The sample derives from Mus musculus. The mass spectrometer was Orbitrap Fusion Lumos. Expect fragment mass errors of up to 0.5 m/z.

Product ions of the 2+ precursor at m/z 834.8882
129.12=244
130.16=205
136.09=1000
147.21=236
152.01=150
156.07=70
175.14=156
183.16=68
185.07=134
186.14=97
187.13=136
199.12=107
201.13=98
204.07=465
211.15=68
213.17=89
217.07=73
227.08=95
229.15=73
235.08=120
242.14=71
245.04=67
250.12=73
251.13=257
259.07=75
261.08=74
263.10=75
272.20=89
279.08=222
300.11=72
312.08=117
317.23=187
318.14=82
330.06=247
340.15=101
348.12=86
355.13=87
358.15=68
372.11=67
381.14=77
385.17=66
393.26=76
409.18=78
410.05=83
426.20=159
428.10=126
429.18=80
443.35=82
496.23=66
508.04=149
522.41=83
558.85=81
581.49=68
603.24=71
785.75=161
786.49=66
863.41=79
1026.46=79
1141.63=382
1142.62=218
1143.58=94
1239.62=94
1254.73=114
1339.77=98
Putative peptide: DYFLFRDS[Phospho]DILGK [secure, 99%]
Elemental formula: C74H110N17O25P
Monoisotopic mass: 1667.7596 Da
Backbone bonds with an ion: 6 of 12
Source protein: 10 kDa heat shock protein, mitochondrial (Hspe1, Q64433)
Protein's organism: Mus musculus
Marked peaks: 136.09 = imm(Y); 204.07 = y2; 1141.63 = b9-98; 251.13 = a2; 129.12 = y1-18; 147.21 = y1; 279.08 = b2; 1142.62 = b9-98 iso1; 317.23 = y3; 426.20 = b3; 187.13 = y2-17; 1254.73 = b10-98; 1239.62 = b9; 443.35 = y8-98^2; 1026.46 = b8-98; 409.18 = b3-17; 261.08 = b2-18; 300.11 = y3-17